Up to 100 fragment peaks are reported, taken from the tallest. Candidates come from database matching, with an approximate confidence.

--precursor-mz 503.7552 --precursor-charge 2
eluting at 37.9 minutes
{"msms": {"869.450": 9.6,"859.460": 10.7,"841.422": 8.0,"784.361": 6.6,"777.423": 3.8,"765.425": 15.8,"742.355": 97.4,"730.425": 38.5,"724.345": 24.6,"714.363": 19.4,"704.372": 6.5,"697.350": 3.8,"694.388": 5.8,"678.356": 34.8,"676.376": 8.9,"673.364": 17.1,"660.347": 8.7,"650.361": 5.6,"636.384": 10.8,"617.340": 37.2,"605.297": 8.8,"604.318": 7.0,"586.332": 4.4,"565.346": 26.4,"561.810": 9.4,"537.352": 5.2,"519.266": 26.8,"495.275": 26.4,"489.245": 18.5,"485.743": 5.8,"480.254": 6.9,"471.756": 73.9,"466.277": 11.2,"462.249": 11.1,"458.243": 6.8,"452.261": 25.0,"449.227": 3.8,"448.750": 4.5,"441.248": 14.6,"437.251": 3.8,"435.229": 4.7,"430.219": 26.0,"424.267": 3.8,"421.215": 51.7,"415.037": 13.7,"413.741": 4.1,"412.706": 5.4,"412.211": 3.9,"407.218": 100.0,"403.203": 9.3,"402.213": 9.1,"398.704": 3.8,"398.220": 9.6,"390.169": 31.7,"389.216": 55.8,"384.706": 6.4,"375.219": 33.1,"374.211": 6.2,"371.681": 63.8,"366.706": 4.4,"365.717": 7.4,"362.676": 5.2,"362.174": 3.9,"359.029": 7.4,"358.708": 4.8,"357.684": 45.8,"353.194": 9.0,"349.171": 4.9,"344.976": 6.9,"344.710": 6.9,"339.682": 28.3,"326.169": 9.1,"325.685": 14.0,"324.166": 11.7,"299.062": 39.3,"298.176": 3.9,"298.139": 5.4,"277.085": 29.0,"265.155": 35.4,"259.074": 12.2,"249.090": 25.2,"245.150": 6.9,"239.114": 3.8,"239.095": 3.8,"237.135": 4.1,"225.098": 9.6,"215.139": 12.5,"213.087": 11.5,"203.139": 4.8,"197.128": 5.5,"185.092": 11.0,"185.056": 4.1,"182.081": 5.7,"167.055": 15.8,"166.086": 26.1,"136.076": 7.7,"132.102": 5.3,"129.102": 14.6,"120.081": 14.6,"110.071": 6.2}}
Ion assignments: 166.09 -> y_1; 265.16 -> y_2; 402.21 -> y_3; 489.25 -> y_4; 617.34 -> y_5; 730.43 -> y_6; 365.72 -> y_6^2; 859.46 -> y_7; 277.09 -> b_2; 390.17 -> b_3; 605.30 -> b_5; 742.36 -> b_6; 371.68 -> b_6^2; 841.42 -> b_7; 421.22 -> b_7^2; 213.09 -> b_2-CH4SO; 259.07 -> b_2-H2O; 326.17 -> b_3-CH4SO; 678.36 -> b_6-CH4SO; 724.35 -> b_6-H2O; 362.68 -> b_6-H2O^2; 777.42 -> b_7-CH4SO; 412.21 -> b_7-H2O^2; 412.71 -> b_7-NH3^2; 249.09 -> a_2; 362.17 -> a_3; 714.36 -> a_6; 471.76 -> prec-CH4SO^2; 324.17 -> SHV internal; 353.19 -> KSH internal; 452.26 -> KSHV internal; 466.28 -> IKSH internal; 110.07 -> imm. H; 120.08 -> imm. F
Likeliest peptide: M(+15.99)EIKSHVF
Est. probability: 99%
Modifications: oxidation on M1; Formula: C45H71N11O13S; Error: +0.5 ppm; Cleavages seen: 7 of 7; Source protein: Serine/threonine-protein kinase Sgk1 (SGK1, O00141); Taxon: Homo sapiens; Observed mass: 1005.496 Da; Order taken from the database: none

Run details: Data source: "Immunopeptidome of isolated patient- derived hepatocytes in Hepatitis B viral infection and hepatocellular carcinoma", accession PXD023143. Organism of origin: Homo sapiens. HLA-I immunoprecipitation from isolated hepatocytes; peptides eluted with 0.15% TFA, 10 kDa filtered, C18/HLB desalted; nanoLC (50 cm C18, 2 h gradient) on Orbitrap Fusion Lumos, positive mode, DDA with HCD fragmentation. Sample conditions: extract: HLA-I bound peptides (immunoprecipitation). No protease was added before measurement. Data were collected with HCD fragmentation on Orbitrap Fusion Lumos.